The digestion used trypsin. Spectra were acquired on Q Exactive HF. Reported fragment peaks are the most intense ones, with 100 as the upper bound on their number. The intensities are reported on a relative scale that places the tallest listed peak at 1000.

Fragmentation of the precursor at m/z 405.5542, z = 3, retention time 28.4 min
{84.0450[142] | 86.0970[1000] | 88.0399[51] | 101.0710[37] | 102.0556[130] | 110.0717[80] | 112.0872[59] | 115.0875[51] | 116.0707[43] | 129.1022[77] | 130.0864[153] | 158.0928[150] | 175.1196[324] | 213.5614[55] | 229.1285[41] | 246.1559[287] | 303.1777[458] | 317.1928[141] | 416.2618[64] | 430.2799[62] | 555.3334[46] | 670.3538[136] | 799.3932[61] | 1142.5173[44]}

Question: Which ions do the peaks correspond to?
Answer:
m/z 175.12: y1 +R
m/z 246.16: y2 +A
m/z 303.18: y3 +G
m/z 416.26: y4 +L
m/z 555.33: b5
m/z 670.35: b6 +D
m/z 799.39: b7 +E
m/z 158.09: y1-17
m/z 229.13: y2-17
m/z 84.05: Imm-E-18
m/z 86.10: Imm-L/I
m/z 88.04: Imm-D
m/z 102.06: Imm-E
m/z 112.09: Imm-R-17

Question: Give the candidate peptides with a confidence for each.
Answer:
1. LRDLGDELGAR [confident, 99%]

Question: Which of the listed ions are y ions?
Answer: y1, y2, y3 and y4.

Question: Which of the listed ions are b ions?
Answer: b5, b6 and b7.